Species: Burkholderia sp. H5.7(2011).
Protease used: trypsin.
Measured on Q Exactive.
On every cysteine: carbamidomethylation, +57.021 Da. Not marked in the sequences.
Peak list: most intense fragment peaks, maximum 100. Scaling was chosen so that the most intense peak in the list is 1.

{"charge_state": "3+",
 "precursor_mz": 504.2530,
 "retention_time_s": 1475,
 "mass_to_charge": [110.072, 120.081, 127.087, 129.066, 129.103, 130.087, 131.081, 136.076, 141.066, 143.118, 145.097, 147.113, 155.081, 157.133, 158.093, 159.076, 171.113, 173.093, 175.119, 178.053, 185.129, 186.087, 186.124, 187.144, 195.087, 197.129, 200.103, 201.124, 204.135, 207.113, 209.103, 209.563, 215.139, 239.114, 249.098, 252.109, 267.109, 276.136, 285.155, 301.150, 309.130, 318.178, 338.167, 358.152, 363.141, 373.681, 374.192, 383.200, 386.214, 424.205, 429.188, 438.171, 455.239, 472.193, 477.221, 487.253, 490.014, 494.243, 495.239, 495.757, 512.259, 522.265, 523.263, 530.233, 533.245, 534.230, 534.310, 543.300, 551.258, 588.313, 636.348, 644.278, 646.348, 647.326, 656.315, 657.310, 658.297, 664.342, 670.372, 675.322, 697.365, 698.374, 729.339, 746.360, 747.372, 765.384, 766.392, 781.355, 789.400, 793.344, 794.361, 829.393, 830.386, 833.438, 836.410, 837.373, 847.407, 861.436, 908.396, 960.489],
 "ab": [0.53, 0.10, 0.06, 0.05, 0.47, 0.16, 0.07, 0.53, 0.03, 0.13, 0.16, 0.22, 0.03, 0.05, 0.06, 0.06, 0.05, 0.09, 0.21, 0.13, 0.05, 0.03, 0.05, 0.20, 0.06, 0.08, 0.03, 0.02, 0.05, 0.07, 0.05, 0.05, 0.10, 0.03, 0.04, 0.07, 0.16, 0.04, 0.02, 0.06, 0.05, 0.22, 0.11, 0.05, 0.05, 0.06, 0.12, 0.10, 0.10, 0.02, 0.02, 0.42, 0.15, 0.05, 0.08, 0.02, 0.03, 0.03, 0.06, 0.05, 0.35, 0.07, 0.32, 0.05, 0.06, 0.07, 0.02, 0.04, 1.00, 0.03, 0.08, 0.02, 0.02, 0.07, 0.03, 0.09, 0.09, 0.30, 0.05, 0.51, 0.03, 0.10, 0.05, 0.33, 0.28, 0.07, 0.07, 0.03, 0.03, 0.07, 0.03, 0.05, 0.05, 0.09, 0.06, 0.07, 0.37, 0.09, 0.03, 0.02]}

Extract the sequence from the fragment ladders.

The precursor appears at m/z 504.2530 with charge 3+; its neutral mass is 1509.737 Da.

For the y series, read from the C-terminus and start from water plus a proton (19.018):
y1 147.113: +128.095 = K
y2 204.135: +57.022 = G
y3 318.178: +114.043 = N
y4 455.239: +137.061 = H
y5 512.259: +57.020 = G
y6 675.322: +163.063 = Y
y7 746.360: +71.038 = A
y8 847.407: +101.047 = T
y9 960.489: +113.082 = L/I
How far from the last y ion to MH+? 550.26 = a gap, left open

We read the b series from the N-terminus, starting from a proton (1.007):
b2 267.109: +266.102 = a gap that may be E + H (this step gives no order)
b4 438.171: +171.062 = a gap that may be G + N (this step gives no order)
b5 551.258: +113.087 = L/I
b6 664.342: +113.084 = L/I
b7 765.384: +101.042 = T

From these steps alone: [266.102][171.062]LLTAYGHNGK. Read L as L or I.

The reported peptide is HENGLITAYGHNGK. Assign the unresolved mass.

Gap 266.102 -> HE (266.102)
Gap 171.062 -> NG (171.064)
The whole peptide comes to 1509.732 Da, against 1509.737 measured.

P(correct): 99%
Peak labels: 110.07 -> H immonium; 129.10 -> y1-H2O; 130.09 -> y1-NH3; 136.08 -> Y immonium; 143.12 -> int. GL-CO; 145.10 -> int. TA-CO; 147.11 -> y1; 155.08 -> int. TA-H2O; 171.11 -> int. GL; 173.09 -> int. TA; 186.12 -> y2-H2O; 187.14 -> int. IT-CO; 195.09 -> int. GH; 197.13 -> int. IT-H2O; 204.14 -> y2; 215.14 -> int. IT; 239.11 -> a2; 249.10 -> b2-H2O; 252.11 -> int. HN; 267.11 -> b2; 276.14 -> b5++; 285.16 -> int. NGL; 301.15 -> y3-NH3; 309.13 -> int. GHN; 318.18 -> y3; 338.17 -> y6++; 358.15 -> int. YGH; 363.14 -> b3-H2O; 373.68 -> y7++; 374.19 -> b7-H2O++; 383.20 -> b7++; 424.21 -> y8++; 429.19 -> int. AYGH; 438.17 -> b4; 455.24 -> y4; 472.19 -> int. YGHN; 512.26 -> y5; 523.26 -> a5; 533.25 -> b5-H2O; 534.23 -> b5-NH3; 551.26 -> b5; 636.35 -> a6; 658.30 -> y6-NH3; 664.34 -> b6; 675.32 -> y6; 729.34 -> y7-NH3; 746.36 -> y7; 747.37 -> b7-H2O; 765.38 -> b7; 829.39 -> y8-H2O; 830.39 -> y8-NH3; 847.41 -> y8; 960.49 -> y9